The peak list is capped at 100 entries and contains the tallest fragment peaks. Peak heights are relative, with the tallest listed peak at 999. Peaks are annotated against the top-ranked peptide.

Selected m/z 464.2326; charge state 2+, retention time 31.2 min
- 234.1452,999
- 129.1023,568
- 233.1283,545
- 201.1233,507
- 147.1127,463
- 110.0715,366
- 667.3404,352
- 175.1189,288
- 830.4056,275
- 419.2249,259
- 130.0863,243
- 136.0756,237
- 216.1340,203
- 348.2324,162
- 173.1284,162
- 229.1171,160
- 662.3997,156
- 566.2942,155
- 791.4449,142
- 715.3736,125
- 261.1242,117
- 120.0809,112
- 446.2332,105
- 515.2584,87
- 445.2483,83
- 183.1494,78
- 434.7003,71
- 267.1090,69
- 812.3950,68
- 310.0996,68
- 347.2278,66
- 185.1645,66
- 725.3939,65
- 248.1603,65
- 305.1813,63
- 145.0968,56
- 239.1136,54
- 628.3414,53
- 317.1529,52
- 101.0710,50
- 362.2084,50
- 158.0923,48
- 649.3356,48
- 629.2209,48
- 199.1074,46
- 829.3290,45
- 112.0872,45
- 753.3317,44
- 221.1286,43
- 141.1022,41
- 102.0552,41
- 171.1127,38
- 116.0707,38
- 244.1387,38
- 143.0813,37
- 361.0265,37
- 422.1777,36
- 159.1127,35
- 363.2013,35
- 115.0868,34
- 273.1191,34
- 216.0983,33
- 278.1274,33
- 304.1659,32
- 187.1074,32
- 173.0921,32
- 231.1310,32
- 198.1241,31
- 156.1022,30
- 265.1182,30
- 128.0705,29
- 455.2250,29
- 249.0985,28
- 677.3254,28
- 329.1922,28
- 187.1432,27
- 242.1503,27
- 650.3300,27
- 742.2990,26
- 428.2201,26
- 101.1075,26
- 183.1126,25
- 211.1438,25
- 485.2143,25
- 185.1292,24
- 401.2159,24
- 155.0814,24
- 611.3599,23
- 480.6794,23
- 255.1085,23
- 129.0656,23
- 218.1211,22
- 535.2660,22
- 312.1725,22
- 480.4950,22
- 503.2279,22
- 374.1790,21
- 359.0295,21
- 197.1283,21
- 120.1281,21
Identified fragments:
m/z 101.1075: Imm-K
m/z 120.0809: Imm-F
m/z 129.1023: y1-H2O
m/z 130.0863: y1-NH3
m/z 136.0756: Imm-Y
m/z 147.1127: y1
m/z 173.0921: y4-NH3++
m/z 216.0983: internal GGT
m/z 231.1310: y2-NH3
m/z 233.1283: a2
m/z 248.1603: y2
m/z 261.1242: b2
m/z 273.1191: internal GGGT
m/z 305.1813: y3
m/z 401.2159: y5-H2O
m/z 419.2249: y5
m/z 455.2250: precursor-H2O++
m/z 566.2942: y6
m/z 649.3356: y7-H2O
m/z 667.3404: y7
m/z 812.3950: y8-H2O
m/z 830.4056: y8
Putative peptide: PYTFGGGTK
Conf.: very strong, 99%
Precursor error: +0.9 ppm; Explained intensity: 39%; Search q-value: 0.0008; Measured neutral mass: 926.451 Da

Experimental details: Derived from Drosophila melanogaster. Cleavage enzyme: trypsin. Spectra from Q Exactive, fragmentation method HCD.